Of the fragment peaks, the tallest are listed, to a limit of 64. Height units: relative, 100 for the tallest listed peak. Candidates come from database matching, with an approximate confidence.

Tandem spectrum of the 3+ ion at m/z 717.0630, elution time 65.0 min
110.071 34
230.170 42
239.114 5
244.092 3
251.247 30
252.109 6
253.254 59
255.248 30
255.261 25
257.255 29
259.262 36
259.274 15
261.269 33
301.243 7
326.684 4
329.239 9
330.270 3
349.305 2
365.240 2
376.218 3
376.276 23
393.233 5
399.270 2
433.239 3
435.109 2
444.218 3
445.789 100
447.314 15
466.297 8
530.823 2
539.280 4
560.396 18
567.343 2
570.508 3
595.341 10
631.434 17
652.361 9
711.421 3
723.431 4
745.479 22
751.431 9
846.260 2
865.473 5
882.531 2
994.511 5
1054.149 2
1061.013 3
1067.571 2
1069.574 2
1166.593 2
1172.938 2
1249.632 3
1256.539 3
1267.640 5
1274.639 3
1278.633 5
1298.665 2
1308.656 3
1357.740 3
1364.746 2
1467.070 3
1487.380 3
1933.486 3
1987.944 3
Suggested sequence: (tmt)-VHEGVNETATHNALAK(tmt) [near certain, 99%]
Modified residues: a TMT 6/10/11-plex tag on the N-terminus and a TMT 6/10/11-plex tag on K16
Molecular formula: C87[13C]8H155N25[15N]2O29
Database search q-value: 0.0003
Protein match: Clathrin heavy chain (MGAL_10B026917, A0A8B6GYC9)
Location: 872-887
Measured neutral mass: 2148.167 Da
Stretches of unproven order: T8-A9
Labelled peaks: 110.07 (Imm-H) | 230.17 (whole tag) | 301.24 (a(1)) | 326.68 (b(4) 2+) | 329.24 (b(1)) | 376.22 (b(5) 2+) | 376.28 (y(1)) | 433.24 (b(6) 2+) | 447.31 (y(2)) | 466.30 (b(2)) | 539.28 (b(8)-H2O 2+) | 560.40 (y(3)) | 567.34 (a(3)) | 595.34 (b(3)) | 631.43 (y(4)) | 652.36 (b(4)) | 723.43 (a(5)) | 745.48 (y(5)) | 751.43 (b(5)) | 865.47 (b(6)) | 882.53 (y(6)) | 994.51 (b(7)) | 1166.59 (b(9)) | 1249.63 (b(10)-H2O) | 1267.64 (b(10))

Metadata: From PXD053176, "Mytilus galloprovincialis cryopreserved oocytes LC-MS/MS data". In terms of species, the sample is from Mytilus galloprovincialis. Proteolysis was carried out with trypsin. MS used: LTQ Orbitrap Elite.